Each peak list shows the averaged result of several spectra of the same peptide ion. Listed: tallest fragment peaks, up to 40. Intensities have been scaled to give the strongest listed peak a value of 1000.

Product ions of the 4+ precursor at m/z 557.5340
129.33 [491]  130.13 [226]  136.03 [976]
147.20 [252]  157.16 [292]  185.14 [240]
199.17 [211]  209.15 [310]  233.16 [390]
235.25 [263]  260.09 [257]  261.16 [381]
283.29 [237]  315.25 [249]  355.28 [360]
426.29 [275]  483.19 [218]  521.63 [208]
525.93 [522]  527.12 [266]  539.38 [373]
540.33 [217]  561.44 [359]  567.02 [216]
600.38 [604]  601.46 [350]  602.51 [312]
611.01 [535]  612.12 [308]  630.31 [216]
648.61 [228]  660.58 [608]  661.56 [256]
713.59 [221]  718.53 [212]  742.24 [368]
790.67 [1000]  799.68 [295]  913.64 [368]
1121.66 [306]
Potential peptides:
  SGDSATEPYVVAHNFILAHAK, 99%
Calculated mass: 2226.1069 Da
Backbone bonds with an ion: 13 of 20
Residues the ladder does not order: S1-D3, S4-E7, F15-I16, H19-A20
Annotated peaks:
129.33 [491] [unassigned]  130.13 [226] [unassigned]  136.03 [976] [imm. Y]
147.20 [252] [y_1]  157.16 [292] [unassigned]  185.14 [240] [unassigned]
199.17 [211] [unassigned]  209.15 [310] [unassigned]  233.16 [390] [unassigned]
235.25 [263] [unassigned]  260.09 [257] [b_3]  261.16 [381] [unassigned]
283.29 [237] [unassigned]  315.25 [249] [unassigned]  355.28 [360] [y_3]
426.29 [275] [y_4]  483.19 [218] [unassigned]  521.63 [208] [unassigned]
525.93 [522] [y_9^2+]  527.12 [266] [unassigned]  539.38 [373] [y_5]
540.33 [217] [unassigned]  561.44 [359] [y_10^2+]  567.02 [216] [unassigned]
600.38 [604] [unassigned]  601.46 [350] [unassigned]  602.51 [312] [unassigned]
611.01 [535] [y_11^2+]  612.12 [308] [unassigned]  630.31 [216] [b_7-H2O]
648.61 [228] [unassigned]  660.58 [608] [y_12^2+]  661.56 [256] [unassigned]
713.59 [221] [unassigned]  718.53 [212] [unassigned]  742.24 [368] [y_13^2+]
790.67 [1000] [y_14^2+]  799.68 [295] [y_7]  913.64 [368] [y_8]
1121.66 [306] [y_10]

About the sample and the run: The sample material stems from Zea mays. Peptide fragmentation: HCD. Expect fragment mass errors of up to 0.5 m/z.